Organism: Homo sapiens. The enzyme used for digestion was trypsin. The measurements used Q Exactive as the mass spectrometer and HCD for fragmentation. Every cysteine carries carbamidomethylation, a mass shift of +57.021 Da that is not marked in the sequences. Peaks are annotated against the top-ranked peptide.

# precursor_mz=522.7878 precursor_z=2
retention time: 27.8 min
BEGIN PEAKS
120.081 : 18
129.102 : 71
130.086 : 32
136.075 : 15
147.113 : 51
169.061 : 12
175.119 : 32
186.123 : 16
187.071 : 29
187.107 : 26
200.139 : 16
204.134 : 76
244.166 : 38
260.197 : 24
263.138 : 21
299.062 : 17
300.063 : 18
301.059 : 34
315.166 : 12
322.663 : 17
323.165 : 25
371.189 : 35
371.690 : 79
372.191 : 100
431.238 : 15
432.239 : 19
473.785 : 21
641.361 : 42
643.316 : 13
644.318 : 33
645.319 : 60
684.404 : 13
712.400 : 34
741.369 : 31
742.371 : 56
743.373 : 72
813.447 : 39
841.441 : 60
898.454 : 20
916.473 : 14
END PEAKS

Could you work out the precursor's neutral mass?
Take the m/z, subtract 1.00728, multiply what remains by 2, and you get 1043.561 Da.

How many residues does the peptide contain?
Residue count: 9.

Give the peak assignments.
204.134 is y2, 129.102 is y1-H2O, 841.441 is b7, 147.113 is y1, 641.361 is b5, 813.447 is a7, 712.400 is b6, 130.086 is y1-NH3, 187.107 is y2-NH3, 898.454 is b8, 186.123 is y2-H2O, 684.404 is a6, 315.166 is y3-H2O

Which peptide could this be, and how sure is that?
IRELEAEGK (confident)

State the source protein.
Macoilin (MACO1, Q8N5G2), residues 510 to 518.

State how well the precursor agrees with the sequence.
From the calculated m/z, 522.7878, an error of -0.1 ppm follows.

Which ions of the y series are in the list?
y1 and y2.